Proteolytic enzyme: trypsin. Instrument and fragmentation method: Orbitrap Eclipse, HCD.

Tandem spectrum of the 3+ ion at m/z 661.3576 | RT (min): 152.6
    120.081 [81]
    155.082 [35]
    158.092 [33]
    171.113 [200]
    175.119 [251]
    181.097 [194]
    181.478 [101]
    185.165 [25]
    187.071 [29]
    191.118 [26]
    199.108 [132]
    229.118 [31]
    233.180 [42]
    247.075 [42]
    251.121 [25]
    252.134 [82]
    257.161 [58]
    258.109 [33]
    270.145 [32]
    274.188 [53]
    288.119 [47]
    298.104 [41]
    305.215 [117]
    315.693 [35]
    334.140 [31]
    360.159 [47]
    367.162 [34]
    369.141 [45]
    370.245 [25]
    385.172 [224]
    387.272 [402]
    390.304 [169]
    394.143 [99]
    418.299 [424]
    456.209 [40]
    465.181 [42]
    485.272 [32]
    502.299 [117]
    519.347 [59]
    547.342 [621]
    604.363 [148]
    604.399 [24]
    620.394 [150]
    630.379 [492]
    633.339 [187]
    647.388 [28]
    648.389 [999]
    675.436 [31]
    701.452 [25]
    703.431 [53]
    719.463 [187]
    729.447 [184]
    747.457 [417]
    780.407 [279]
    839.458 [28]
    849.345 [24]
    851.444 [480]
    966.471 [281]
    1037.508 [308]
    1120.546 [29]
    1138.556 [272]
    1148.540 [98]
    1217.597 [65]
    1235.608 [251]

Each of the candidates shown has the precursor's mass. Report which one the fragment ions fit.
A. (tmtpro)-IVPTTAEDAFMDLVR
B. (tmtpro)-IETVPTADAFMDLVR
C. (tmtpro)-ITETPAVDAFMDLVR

B ((tmtpro)-IETVPTADAFMDLVR).

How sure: high, 99%
Matched peaks:
* 175.119 = y1+
* 274.188 = y2+
* 387.272 = y3+
* 502.299 = y4+
* 633.339 = y5+
* 780.407 = y6+
* 851.444 = y7+
* 966.471 = y8+
* 1037.508 = y9+
* 1138.556 = y10+
* 1235.608 = y11+
* 418.299 = b1+
* 547.342 = b2+
* 648.389 = b3+
* 747.457 = b4+
* 158.092 = y1-NH3+
* 257.161 = y2-NH3+
* 370.245 = y3-NH3+
* 485.272 = y4-NH3+
* 1120.546 = y10-H2O+
* 1217.597 = y11-H2O+
* 630.379 = b3-H2O+
* 729.447 = b4-H2O+
* 390.304 = a1+
* 519.347 = a2+
* 620.394 = a3+
* 719.463 = a4+
* 171.113 = internal PT-CO
* 181.097 = internal PT-H2O
* 187.071 = internal AD
* 199.108 = internal PT
* 229.118 = internal DL
* 247.075 = internal MD
* 252.134 = internal PTA-H2O
* 258.109 = internal ADA
* 270.145 = internal PTA
* 288.119 = internal TAD
* 334.140 = internal DAF
* 360.159 = internal MDL
* 385.172 = internal PTAD
* 394.143 = internal FMD
* 456.209 = internal PTADA
* 465.181 = internal DAFM
* 120.081 = immonium F
* 305.215 = intact tag